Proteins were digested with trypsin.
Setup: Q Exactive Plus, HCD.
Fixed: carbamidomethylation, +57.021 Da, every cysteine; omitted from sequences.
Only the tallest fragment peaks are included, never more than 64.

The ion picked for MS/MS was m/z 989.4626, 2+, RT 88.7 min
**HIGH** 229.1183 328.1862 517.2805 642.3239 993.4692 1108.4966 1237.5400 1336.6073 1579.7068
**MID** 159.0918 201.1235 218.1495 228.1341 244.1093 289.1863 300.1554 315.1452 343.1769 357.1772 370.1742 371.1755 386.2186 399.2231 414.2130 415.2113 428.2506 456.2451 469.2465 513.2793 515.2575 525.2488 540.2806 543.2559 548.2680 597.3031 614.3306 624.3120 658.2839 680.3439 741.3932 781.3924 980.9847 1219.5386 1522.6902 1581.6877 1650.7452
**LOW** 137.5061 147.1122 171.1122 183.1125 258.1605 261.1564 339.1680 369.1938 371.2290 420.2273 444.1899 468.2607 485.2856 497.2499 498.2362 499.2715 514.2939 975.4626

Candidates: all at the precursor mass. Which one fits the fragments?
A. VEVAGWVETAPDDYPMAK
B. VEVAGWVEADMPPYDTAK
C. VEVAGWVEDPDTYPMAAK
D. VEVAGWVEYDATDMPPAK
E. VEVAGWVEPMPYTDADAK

C (VEVAGWVEDPDTYPMAAK).

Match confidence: 0.99
What each peak is:
ion	m/z
y1	147.1122
W immonium	159.0918
int. VA	171.1122
a2	201.1235
y2	218.1495
int. VAG	228.1341
b2	229.1183
int. GW	244.1093
y3	289.1863
int. EVA	300.1554
int. AGW	315.1452
b3	328.1862
int. GWV	343.1769
int. EVAG	357.1772
int. PMAA	371.1755
a4	371.2290
b4	399.2231
int. VAGW	414.2130
y4	420.2273
a5	428.2506
b5	456.2451
y5	517.2805
a6	614.3306
b6-H2O	624.3120
b6	642.3239
y6	680.3439
b7	741.3932
y7	781.3924
y9-H2O	975.4626
y9	993.4692
y10	1108.4966
y11-H2O	1219.5386
y11	1237.5400
y12	1336.6073
y13	1522.6902
y14	1579.7068
y15	1650.7452